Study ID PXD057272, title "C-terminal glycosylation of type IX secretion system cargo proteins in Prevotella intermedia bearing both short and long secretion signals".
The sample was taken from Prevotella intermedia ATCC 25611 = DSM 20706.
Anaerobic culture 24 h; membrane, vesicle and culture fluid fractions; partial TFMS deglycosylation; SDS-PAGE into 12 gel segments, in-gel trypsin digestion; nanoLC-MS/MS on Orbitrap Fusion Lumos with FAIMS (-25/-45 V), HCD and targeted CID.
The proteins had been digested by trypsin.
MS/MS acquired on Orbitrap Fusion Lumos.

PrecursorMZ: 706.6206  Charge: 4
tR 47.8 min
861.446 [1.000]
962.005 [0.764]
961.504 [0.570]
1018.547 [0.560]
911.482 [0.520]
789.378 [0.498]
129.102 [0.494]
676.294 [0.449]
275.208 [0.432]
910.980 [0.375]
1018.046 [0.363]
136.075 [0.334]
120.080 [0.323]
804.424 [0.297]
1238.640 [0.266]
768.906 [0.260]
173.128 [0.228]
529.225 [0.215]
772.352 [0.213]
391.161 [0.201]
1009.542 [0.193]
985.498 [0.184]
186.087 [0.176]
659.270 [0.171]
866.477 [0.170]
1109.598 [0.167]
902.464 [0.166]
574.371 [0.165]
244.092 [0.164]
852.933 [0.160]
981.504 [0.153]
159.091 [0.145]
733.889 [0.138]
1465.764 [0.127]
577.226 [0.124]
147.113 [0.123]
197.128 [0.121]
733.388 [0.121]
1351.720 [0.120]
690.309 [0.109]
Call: VGENEFILTVNAANIEKDYEWIKK
Confidence: confident, 99%
Close rivals: -
PTMs: none
Theoretical neutral mass: 2822.4491 Da
Backbone bonds with an ion: 17 of 23
Protein: Aminomethyltransferase (gcvT, A0A246ET92)
Protein's organism: Prevotella intermedia
Neutral mass: 2822.453 Da
Order not fixed by the main ion series: V1-E5, Y19-E20, W21-I22
Assigned peaks: y14²⁺ (861.446), y16²⁺ 13C (962.005), y16²⁺ (961.504), y17²⁺ 13C (1018.547), y15²⁺ 13C (911.482), b7 (789.378), a2 (129.102), b6 (676.294), y2 (275.208), y15²⁺ (910.980), y17²⁺ (1018.046), immonium Y (136.075), immonium F (120.080), y13²⁺ (804.424), y9 (1238.640), y12²⁺ (768.906), b5 (529.225), b7-NH3 (772.352), internal NEF (391.161), y17-NH3²⁺ (1009.542), b9-H2O (985.498), internal NA (186.087), b6-NH3 (659.270), y6 (866.477), y8 (1109.598), b8 (902.464), y4 (574.371), internal EN (244.092), y14-NH3²⁺ (852.933), y7 (981.504), immonium W (159.091), y11²⁺ 13C (733.889), y11 (1465.764), y1 (147.113), y11²⁺ (733.388), y10 (1351.720)